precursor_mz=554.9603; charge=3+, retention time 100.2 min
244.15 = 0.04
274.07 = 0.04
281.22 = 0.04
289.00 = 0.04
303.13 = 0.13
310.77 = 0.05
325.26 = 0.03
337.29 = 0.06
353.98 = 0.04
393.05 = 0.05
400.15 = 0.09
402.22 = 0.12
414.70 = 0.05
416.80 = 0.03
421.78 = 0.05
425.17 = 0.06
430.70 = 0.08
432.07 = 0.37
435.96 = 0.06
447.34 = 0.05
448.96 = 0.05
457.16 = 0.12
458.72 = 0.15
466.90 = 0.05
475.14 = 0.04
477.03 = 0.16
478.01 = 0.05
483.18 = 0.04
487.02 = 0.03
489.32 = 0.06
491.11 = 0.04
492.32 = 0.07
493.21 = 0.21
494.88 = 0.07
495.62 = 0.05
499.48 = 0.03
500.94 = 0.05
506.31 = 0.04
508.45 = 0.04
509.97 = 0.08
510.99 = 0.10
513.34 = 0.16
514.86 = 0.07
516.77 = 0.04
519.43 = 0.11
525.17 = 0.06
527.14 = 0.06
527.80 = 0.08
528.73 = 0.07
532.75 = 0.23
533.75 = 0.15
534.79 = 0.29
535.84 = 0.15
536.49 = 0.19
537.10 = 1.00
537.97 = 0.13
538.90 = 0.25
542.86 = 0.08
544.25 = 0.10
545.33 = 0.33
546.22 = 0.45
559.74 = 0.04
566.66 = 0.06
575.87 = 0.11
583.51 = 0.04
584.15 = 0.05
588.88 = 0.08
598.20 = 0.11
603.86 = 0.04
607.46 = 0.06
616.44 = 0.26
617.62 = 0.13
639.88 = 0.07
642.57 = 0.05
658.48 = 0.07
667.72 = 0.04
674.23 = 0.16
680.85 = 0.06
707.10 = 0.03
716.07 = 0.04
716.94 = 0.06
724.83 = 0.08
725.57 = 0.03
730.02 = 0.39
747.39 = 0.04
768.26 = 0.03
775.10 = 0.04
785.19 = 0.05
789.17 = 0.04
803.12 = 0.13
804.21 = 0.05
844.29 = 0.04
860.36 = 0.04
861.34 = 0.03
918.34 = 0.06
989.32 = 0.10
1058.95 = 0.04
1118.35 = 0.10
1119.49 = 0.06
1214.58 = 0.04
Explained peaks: 303.13 y2 | 400.15 b4 | 402.22 y6++ | 430.70 b8++ | 432.07 y3 | 458.72 y7++ | 513.34 b5 | 532.75 y8++ | 545.33 y4 | 575.87 y9++ | 616.44 b11++ | 674.23 y5 | 724.83 y12++ | 747.39 b7 | 803.12 y6 | 804.21 y6 iso1 | 860.36 b8 | 989.32 b9 | 1118.35 b10 | 1119.49 b10 iso1
Candidate sequences: {"LTNALSFIEELEQR": 0.99}
Error: -2.0 ppm; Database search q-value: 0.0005; Observed mass: 1661.859 Da

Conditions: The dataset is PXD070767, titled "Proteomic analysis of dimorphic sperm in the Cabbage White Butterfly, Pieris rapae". Sample source (organism): Pieris rapae rapae. Experimental condition: health: wild-caught adult male. Digestion was done with trypsin. For these measurements the instrument was Orbitrap Fusion Lumos and fragmentation was done by CID. Fragments were measured at unit resolution, so match them within 0.5 m/z.